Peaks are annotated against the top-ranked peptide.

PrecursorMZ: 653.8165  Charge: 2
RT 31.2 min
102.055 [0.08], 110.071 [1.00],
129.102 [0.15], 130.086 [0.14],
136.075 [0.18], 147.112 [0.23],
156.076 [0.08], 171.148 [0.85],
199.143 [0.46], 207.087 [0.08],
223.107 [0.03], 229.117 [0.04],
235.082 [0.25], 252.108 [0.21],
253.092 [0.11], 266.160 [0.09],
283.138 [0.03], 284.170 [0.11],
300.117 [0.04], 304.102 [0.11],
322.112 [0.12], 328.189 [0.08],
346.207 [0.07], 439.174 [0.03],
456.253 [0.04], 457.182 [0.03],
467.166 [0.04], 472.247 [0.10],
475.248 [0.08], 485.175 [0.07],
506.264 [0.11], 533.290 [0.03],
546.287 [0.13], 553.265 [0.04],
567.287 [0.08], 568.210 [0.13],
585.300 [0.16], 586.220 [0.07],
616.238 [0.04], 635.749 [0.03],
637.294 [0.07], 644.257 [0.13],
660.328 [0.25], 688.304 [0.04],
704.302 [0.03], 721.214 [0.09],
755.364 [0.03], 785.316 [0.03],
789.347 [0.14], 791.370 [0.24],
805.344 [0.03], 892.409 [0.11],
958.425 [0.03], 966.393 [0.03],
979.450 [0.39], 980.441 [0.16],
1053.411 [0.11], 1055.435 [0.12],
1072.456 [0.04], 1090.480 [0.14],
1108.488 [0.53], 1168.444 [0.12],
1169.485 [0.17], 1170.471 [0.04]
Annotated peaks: y1 147.11, y3 346.21, y4 475.25, y5 546.29, y6 660.33, y7 791.37, y8 892.41, y9 979.45, y10 1108.49, b2 199.14, b3 328.19, y1-H2O 129.10, y1-NH3 130.09, y10-H2O 1090.48, b10-NH3 1072.46, a2 171.15, internal VE 229.12, E immonium 102.06
Best hit: VVESTMNAEQAK 99%
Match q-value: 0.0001
Protein match: Oxidative stress defense protein (VC_0483, Q9KUN2)
Observed mass: 1305.618 Da

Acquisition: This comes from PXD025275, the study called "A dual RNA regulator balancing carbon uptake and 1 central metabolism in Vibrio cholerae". Sample origin: Vibrio cholerae O1 biovar El Tor str. N16961. The proteins underwent trypsin digestion. Recorded with HCD fragmentation (instrument: Q Exactive Plus).